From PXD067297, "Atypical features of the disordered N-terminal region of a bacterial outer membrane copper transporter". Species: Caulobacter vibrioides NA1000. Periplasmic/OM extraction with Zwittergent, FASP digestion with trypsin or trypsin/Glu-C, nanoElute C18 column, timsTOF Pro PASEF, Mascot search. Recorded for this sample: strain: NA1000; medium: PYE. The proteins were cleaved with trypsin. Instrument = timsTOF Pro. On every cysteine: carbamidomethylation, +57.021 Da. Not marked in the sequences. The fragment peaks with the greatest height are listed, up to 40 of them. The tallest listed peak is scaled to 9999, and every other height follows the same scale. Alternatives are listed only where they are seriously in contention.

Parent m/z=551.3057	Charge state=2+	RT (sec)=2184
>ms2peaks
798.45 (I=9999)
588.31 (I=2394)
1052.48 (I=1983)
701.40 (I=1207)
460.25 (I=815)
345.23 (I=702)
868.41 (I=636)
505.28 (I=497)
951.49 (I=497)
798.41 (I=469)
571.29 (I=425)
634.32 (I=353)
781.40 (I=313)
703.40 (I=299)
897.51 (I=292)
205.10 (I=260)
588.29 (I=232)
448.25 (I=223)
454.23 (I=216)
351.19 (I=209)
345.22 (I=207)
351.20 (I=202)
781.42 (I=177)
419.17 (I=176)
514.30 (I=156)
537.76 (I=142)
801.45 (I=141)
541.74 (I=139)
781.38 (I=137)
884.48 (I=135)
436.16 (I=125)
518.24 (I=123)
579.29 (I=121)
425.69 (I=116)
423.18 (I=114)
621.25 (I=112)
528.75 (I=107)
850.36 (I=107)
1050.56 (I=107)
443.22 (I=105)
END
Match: GFVPLQDVAR
ID confidence: 0.99
Mods: none
Formula: C50H80N14O14
Calculated mass: 1100.5978 Da
Precursor error: -0.9 ppm
Backbone bonds with an ion: 6 of 9
Source protein: Cobalt-zinc-cadmium resistance protein czcA (CCNA_02473, A0A0H3CC70)
Protein positions: 816-825
Protein's organism: Caulobacter vibrioides
Residues whose order the peaks leave open: G1-F2, V8-R10
Peak labels: 205.10 is b2, 345.23 is y3, 351.20 is y6++, 443.22 is y4-NH3, 454.23 is PLQD internal, 460.25 is y4, 514.30 is b5, 571.29 is y5-NH3, 588.31 is y5, 701.40 is y6, 781.42 is y7-NH3, 798.45 is y7, 897.51 is y8